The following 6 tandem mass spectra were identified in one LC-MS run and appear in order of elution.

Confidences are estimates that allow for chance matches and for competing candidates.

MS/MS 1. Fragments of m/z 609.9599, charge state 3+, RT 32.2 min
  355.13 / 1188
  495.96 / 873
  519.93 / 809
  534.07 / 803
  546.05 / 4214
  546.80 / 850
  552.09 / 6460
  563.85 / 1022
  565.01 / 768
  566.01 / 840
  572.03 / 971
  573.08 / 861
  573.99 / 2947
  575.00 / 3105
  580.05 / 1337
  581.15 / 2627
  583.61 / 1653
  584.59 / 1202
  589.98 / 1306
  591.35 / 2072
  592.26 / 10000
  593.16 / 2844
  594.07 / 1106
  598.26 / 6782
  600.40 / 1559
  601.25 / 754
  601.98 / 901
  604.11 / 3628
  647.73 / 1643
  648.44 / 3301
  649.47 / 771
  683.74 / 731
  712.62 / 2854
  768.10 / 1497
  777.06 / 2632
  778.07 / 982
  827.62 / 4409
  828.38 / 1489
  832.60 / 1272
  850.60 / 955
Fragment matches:
591.35	y5
648.44	y6 +G
647.73	y11^2
712.62	y12^2 +E
827.62	y14^2 +TE
552.09	y14^3
581.15	y15^3 +S
534.07	b5
683.74	b12^2
832.60	b15-18^2
768.10	b14-18^2 or y13-18^2
777.06	y13^2 or b14^2
604.11	precursor-18^3
649.47	y6 isotope
Peptide call: SSTEEKFNEKGEVSEK
Confidence in the match: 99%
Competing matches: nothing close
Theoretical neutral mass: 1826.8534 Da
Organism: Borreliella burgdorferi
Precursor neutral mass: 1826.858 Da

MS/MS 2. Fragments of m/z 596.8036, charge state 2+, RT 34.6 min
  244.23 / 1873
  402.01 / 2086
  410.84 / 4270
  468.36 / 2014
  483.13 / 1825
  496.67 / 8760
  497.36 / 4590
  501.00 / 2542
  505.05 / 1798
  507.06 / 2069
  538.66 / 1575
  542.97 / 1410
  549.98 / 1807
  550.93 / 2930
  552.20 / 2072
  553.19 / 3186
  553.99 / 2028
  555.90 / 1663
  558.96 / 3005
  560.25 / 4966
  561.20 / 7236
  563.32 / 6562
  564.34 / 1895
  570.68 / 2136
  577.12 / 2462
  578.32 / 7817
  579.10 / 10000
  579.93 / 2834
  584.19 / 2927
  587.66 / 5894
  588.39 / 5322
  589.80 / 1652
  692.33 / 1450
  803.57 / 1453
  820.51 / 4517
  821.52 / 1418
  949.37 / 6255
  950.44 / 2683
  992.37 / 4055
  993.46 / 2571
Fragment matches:
244.23	y2 +PK
563.32	y4 +RY
692.33	y5 +E
820.51	y6 +Q
410.84	y6^2
468.36	y7^2 +D
992.37	y8 +G
496.67	y8^2
553.19	y9^2 +L
501.00	b5
949.37	b8 +ERY
483.13	b5-18
587.66	precursor-18^2
564.34	y4 isotope
821.52	y6 isotope
950.44	b8 isotope
993.46	y8 isotope
Peptide call: SLGDQERYPK
Confidence in the match: 99%
Competing matches: nothing close
Theoretical neutral mass: 1191.5884 Da
Organism: Borreliella burgdorferi
Precursor neutral mass: 1191.593 Da

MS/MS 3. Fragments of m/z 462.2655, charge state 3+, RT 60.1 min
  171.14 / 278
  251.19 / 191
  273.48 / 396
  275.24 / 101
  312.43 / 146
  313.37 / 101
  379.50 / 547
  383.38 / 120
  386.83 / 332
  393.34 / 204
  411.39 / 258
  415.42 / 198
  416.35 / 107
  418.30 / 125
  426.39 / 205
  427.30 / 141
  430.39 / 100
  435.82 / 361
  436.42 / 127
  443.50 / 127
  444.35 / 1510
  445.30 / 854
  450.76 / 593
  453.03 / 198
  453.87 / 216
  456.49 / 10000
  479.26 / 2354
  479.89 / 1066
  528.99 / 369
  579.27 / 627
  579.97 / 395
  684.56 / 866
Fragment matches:
379.50	y6^2
435.82	y7^2 +L
479.26	y8^2 +S
528.99	y9^2 +V
579.27	y10^2 +T
386.83	y10^3
456.49	precursor-18^3
Peptide call: QVTVSLPDIKER
Confidence in the match: 99%
Competing matches: nothing close
Theoretical neutral mass: 1383.7722 Da
Organism: Borreliella burgdorferi
Precursor neutral mass: 1383.775 Da

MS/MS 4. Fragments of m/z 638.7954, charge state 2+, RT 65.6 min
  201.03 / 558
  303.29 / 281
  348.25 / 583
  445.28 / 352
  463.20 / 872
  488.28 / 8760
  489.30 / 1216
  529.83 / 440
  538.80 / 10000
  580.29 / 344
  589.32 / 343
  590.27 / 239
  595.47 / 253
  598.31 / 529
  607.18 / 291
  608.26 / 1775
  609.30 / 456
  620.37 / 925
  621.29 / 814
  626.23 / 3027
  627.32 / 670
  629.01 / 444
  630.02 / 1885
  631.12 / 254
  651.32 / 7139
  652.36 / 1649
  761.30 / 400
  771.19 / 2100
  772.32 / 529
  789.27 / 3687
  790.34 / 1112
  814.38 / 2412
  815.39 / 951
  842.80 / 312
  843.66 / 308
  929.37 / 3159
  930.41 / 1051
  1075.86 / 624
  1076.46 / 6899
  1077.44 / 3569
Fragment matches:
488.28	y4
651.32	y5 +Y
814.38	y6 +Y
929.37	y7 +D
1076.46	y8 +F
538.80	y8^2
595.47	y9^2 +I
201.03	b2 +SI
348.25	b3 +F
463.20	b4 +D
626.23	b5 +Y
789.27	b6 +Y
529.83	y8-18^2
445.28	b4-18
608.26	b5-18
771.19	b6-18
598.31	a5
761.30	a6
630.02	precursor-18^2
489.30	y4 isotope
609.30	b5-18 isotope
627.32	b5 isotope
652.36	y5 isotope
790.34	b6 isotope
815.39	y6 isotope
930.41	y7 isotope
1077.44	y8 isotope
Peptide call: SIFDYYPESR
Confidence in the match: 99%
Competing matches: nothing close
Theoretical neutral mass: 1275.5772 Da
Organism: Borreliella burgdorferi
Precursor neutral mass: 1275.576 Da

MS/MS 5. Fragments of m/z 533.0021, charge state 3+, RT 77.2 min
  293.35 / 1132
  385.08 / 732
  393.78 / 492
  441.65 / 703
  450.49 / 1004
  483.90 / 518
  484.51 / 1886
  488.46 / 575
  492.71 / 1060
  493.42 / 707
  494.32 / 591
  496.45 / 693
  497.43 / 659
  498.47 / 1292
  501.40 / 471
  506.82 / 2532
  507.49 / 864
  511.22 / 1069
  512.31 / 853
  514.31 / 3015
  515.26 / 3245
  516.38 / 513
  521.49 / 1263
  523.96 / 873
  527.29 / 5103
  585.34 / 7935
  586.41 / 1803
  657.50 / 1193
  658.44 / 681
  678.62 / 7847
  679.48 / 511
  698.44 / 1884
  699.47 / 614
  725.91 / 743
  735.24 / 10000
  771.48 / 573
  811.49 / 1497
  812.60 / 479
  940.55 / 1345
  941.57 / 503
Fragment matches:
585.34	y5
293.35	y5^2
698.44	y6 +L
811.49	y7 +L
940.55	y8 +E
678.62	y12^2
735.24	y13^2 +I
657.50	b6
393.78	b7^2 +E
450.49	b8^2 +L
506.82	b9^2 +L
511.22	b5-18
484.51	b13^3 or y13-18^3
527.29	precursor-18^3
586.41	y5 isotope
699.47	y6 isotope
812.60	y7 isotope
941.57	y8 isotope
Peptide call: KISSIKELLPVLEK
Confidence in the match: 99%
Competing matches: nothing close
Theoretical neutral mass: 1595.9862 Da
Organism: Borreliella burgdorferi
Precursor neutral mass: 1595.984 Da

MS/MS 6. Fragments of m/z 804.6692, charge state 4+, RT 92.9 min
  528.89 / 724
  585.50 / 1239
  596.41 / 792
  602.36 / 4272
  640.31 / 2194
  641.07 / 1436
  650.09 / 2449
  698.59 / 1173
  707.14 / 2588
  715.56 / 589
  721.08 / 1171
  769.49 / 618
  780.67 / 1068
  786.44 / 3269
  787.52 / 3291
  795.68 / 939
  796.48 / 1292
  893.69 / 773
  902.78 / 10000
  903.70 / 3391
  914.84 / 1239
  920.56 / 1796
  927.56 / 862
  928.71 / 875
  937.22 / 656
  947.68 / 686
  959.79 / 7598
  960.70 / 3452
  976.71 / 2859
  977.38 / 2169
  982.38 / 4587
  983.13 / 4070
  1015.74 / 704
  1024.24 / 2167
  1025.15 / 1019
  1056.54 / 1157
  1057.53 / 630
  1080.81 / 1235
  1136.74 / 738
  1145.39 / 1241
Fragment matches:
780.67	y14^2
902.78	y16^2 +PF
602.36	y16^3
959.79	y17^2 +N
640.31	y17^3
1080.81	y19^2 +LE
721.08	y19^3
1145.39	y20^2 +E
982.38	y26^3
927.56	b9
1056.54	b10 +E
528.89	b10^2
650.09	b12^2 +LE
707.14	b13^2 +N
796.48	b8-18
585.50	b11^2 or y11^2
1024.24	y18^2 or b18^2
1057.53	b10 isotope
Peptide call: DGVSVAREIELENPFENM[Oxidation]GAQLLKEVAIK
Confidence in the match: 90%
Competing matches: nothing close
Theoretical neutral mass: 3214.6544 Da
Organism: Borreliella burgdorferi
Precursor neutral mass: 3214.648 Da

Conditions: Derived from Borreliella burgdorferi. Gradient profiling of Borrelia burgdorferi lysate on a glycerol gradient to find RNA-binding proteins that co-sediment with small RNAs and nascent mRNAs. Proteins in each gradient fraction of one lysate were identified by label-free LC-MS/MS; candidate proteins were then tested for RNA chaperone activity in vitro. Cell lysate separated on 10-40% glycerol gradient into 20 fractions; filter-aided SDS/urea digestion with trypsin, C18 desalting; nanoAcquity BEH C18 nanoLC, LTQ Orbitrap Velos, top-10 data-dependent CID, label-free. Sample conditions: run type: fraction series; strain: B31-5A4; material: cell lysate; medium: BSK-II medium; extract: glycerol gradient 10-40% fraction; fraction: fraction 7. The enzyme used for digestion was trypsin. Acquisition details: instrument LTQ Orbitrap Velos, fragmentation CID. Fragment tolerance: 0.5 m/z.